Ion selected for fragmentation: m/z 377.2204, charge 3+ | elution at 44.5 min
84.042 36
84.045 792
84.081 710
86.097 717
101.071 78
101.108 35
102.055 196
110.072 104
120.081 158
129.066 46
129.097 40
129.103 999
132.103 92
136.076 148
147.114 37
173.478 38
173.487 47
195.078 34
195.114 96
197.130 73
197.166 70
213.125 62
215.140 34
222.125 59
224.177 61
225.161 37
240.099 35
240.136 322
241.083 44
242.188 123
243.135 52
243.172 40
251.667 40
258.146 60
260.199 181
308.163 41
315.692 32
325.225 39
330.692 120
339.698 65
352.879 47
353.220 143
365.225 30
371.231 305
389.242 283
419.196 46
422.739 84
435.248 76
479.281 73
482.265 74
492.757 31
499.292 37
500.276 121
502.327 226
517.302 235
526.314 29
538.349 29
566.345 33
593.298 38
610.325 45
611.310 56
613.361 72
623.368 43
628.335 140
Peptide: KLEEQLEKI - high
Monoisotopic mass: 1128.6390 Da; Explained intensity: 56%; Bond coverage: 7 of 8; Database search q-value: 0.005; Protein match: Citron Rho-interacting kinase (CIT, O14578); Position in protein: 832-840; Neutral mass: 1128.639 Da
Peak identities:
84.05 imm. E-H2O
86.10 imm. L/I
84.08 imm. K-NH3
371.23 b3
389.24 y3
502.33 y4
102.06 imm. E
260.20 y2
353.22 b3-H2O
628.34 b5
242.19 b2
500.28 b4
132.10 y1
101.07 imm. Q
482.27 b4-H2O
613.36 y5-NH3
224.18 b2-H2O
611.31 b5-NH3
610.33 b5-H2O
243.17 y2-NH3
251.67 y4^2
225.16 b2-NH3
499.29 internal QLEK
101.11 a1

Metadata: Sample source (organism): Homo sapiens. The study characterises the HLA class I immunopeptidome of an Ewing sarcoma cell line expressing HLA-A*02:01 to find presented epitopes of the tumour-associated antigen LOXHD1. Cells were analysed before and after interferon gamma exposure, and the eluted peptides were fractionated into pools before LC-MS. The sample: run type: fraction series; strain: SK-N-MC expressing HLA-A*02:01; material: cells; health: Ewing sarcoma; treatment: interferon gamma; dose: 100 IU/mL; time: 24 h; extract: HLA class I peptides (bb7.2 immunoprecipitation); fraction: 7. No protease was used to prepare these peptides. Setup: Orbitrap Fusion, HCD.